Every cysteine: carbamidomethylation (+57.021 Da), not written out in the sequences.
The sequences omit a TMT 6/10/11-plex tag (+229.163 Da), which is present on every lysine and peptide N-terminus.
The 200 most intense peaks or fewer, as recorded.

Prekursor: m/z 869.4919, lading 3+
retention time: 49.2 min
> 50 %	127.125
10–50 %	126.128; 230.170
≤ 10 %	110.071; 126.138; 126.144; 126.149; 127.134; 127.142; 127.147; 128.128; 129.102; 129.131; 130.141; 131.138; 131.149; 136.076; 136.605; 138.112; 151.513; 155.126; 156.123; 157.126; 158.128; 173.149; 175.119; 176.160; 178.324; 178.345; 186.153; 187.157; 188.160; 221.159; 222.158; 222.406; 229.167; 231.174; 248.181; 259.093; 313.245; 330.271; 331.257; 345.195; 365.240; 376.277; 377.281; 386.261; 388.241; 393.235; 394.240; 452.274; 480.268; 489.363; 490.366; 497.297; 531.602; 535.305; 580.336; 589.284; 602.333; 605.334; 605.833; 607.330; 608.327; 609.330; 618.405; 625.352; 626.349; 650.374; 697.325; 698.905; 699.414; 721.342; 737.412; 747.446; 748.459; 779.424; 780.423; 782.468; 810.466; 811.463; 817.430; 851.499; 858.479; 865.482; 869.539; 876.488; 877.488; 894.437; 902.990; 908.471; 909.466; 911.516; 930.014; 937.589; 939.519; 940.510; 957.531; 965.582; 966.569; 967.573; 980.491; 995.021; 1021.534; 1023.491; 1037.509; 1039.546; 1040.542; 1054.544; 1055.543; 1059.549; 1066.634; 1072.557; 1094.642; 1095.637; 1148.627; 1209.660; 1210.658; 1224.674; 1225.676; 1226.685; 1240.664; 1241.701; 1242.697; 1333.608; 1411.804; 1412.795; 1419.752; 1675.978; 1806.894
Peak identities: 376.277 (y1 +K), 489.363 (y2 +I), 618.405 (y3 +E), 747.446 (y4 +E), 876.488 (y5 +E), 1039.546 (y6 +Y), 698.905 (y7^2 +K), 393.235 (b1 +Y), 480.268 (b2 +S), 608.327 (b3 +Q), 965.582 (b4 +K), 1094.642 (b5 +E), 1209.660 (b6 +D), 605.334 (b6^2), 865.482 (b8^2 +KY), 930.014 (b9^2 +E), 858.479 (y5-H2O), 1021.534 (y6-H2O), 365.240 (a1), 452.274 (a2), 580.336 (a3), 937.589 (a4), 1066.634 (a5), 650.374 (int KYE), 136.076 (Y immonium), 230.170 (tag ion), 126.128 (reporter), 127.125 (reporter), 127.134 (reporter), 128.128 (reporter), 129.131 (reporter), 130.141 (reporter), 131.138 (reporter), 131.149 (reporter), 231.174 (tag ion+i), 377.281 (y1+i), 394.240 (b1+i), 490.366 (y2+i), 605.833 (b6^2+i), 609.330 (b3+i), 877.488 (y5+i), 1040.542 (y6+i), 1095.637 (b5+i), 1210.658 (b6+i)
Possible identities:
- YSQKEDKYEEEIK at M+1 (prob. 0.90)
Mods: only the fixed ones
Formula: C106[13C]16H193N21[15N]4O36
Calculated monoisotopic mass: 2604.4458 Da
Explained intensity: 83%
Backbone bonds with an ion: 12 of 12
Observed mass: 2605.454 Da (M+1 peak)

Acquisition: Taxon: Homo sapiens. Enzyme: trypsin. Precursors were fragmented using HCD; instrument: TripleTOF 5600.